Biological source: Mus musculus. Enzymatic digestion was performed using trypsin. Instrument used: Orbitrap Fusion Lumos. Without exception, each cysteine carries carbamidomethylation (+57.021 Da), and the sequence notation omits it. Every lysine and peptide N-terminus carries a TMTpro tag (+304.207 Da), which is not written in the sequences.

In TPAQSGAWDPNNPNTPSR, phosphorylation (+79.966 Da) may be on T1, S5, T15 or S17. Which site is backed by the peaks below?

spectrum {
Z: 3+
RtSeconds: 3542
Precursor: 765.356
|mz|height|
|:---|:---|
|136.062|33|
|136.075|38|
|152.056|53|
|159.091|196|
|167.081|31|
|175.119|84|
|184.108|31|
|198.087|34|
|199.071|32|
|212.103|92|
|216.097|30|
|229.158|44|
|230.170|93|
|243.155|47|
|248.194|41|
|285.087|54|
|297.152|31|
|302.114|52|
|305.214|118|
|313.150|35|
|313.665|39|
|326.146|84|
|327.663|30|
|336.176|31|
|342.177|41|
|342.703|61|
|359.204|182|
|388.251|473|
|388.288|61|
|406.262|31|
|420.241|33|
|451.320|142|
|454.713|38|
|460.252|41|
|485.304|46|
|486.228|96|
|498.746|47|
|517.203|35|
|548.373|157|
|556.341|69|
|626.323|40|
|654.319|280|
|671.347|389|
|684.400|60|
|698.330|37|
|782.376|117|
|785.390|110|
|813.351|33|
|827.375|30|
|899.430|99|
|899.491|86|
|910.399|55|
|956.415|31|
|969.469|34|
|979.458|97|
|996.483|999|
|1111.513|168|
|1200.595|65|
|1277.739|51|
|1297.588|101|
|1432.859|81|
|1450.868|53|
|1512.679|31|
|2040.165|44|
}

The peptide is T(+79.97)PAQSGAWDPNNPNTPSR, with the modification on T1. What is seen for b1+ at 486.228, b4+ at 782.376 and y14+ at 1512.679 fits T1 and does not fit S5. The ions b3+ at 654.319, y6+ at 671.347 and y9+ at 996.483 fit T1 and not T15. The evidence from b3+ at 654.319, y6+ at 671.347 and y9+ at 996.483 fits T1 and not S17.

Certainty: 99%
Peak labels: W immonium 159.091; y1+ 175.119; int PN-CO 184.108; int QS-H2O 198.087; int PN 212.103; int QS 216.097; int WD 302.114; cleaved tag 305.214; int PNT 313.150; int PNN 326.146; y6-NH3++ 327.663; y6++ 336.176; y3-NH3+ 342.177; y3+ 359.204; y4+ 460.252; b2-H3PO4+ 485.304; b1+ 486.228; y9++ 498.746; b3-H3PO4+ 556.341; a3+ 626.323; b3+ 654.319; y6+ 671.347; b4-H3PO4+ 684.400; b4+ 782.376; y7+ 785.390; y8+ 899.430; b7-H3PO4+ 899.491; b7-H2O+ 979.458; y9+ 996.483; y10+ 1111.513; b9-H3PO4+ 1200.595; y11+ 1297.588; y14+ 1512.679